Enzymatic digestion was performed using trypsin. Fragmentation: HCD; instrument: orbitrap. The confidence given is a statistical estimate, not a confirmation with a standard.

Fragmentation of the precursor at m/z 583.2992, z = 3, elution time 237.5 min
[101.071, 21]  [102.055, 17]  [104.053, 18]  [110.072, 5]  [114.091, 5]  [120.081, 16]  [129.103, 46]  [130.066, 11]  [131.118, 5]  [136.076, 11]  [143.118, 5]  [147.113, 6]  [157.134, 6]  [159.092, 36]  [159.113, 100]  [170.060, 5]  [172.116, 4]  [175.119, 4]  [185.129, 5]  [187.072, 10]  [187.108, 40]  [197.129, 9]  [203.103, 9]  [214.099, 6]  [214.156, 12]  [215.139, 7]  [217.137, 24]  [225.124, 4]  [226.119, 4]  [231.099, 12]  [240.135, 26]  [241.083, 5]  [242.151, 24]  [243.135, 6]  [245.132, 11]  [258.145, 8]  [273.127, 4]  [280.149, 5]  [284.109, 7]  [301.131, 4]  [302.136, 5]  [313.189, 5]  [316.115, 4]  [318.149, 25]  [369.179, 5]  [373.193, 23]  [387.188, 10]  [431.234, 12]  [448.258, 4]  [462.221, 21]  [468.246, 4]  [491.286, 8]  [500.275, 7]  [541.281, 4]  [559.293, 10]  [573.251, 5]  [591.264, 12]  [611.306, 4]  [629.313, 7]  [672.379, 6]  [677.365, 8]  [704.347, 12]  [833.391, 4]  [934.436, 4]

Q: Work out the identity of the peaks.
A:
mz,ion
462.221,y4
591.264,y5
704.347,y6
833.391,y7
934.436,y8
187.108,b2
318.149,b3
431.234,b4
559.293,b5
672.379,b6
187.072,y2-H2O
316.115,y3-H2O
573.251,y5-H2O
541.281,b5-H2O
159.113,a2
302.136,internal ATE
313.189,internal QIA
369.179,internal EKE-H2O
373.193,internal MLQ
387.188,internal EKE
500.275,internal ELEK
101.071,imm Q
102.055,imm E
104.053,imm M

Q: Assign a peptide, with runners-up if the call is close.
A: SVMLQIAATELEKEEG (confidence 99%)

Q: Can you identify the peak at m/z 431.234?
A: m/z 431.234: b4, the first 4 residues (SVML), charge 1+.

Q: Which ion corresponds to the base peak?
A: The ion a2 accounts for m/z 159.113: the first 2 residues (SV), charge 1+, minus CO.

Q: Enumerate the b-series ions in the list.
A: b2, b3, b4, b5 and b6.